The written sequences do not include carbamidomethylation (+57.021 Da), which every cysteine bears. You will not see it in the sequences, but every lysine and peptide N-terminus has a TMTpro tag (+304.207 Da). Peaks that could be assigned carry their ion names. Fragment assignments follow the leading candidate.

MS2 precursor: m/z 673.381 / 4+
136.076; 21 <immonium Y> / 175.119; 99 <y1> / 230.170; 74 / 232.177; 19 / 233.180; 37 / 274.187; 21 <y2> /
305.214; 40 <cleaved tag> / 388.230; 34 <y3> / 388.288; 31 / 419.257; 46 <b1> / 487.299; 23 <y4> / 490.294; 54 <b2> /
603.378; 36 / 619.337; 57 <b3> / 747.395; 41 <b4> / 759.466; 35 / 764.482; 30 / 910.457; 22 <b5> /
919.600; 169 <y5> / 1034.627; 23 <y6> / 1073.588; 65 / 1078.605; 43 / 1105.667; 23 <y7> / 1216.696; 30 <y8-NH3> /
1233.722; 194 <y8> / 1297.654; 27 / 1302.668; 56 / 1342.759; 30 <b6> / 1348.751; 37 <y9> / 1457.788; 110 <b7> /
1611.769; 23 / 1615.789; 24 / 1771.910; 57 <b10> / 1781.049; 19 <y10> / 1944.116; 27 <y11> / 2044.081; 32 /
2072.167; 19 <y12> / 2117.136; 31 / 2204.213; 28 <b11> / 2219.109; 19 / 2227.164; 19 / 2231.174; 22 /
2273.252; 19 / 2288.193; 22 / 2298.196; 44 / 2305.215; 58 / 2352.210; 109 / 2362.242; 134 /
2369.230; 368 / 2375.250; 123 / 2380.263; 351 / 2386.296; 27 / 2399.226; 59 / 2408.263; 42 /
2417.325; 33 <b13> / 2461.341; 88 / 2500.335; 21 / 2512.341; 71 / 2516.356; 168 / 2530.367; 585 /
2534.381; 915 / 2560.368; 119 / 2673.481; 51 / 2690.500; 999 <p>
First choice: NAEQYKDQADKVNVR - firm, 99%
Modified residues: only the fixed ones | Formula: C98[13C]21H195N27[15N]6O36 | Share of listed intensity explained: 36% | Taxon: Python bivittatus | Order not fixed by the main ion series: none

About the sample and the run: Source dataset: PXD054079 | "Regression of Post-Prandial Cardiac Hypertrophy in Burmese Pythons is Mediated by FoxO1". The sample was taken from Python bivittatus. The sample: material: heart ventricle tissue; mixed: pooled feeding timepoints (TMT multiplex). The enzyme used for digestion was trypsin. The instrument in this experiment was Q Exactive HF-X. These are deconvoluted peaks, so an ion of higher charge, the precursor included, can appear at its 1+ m/z.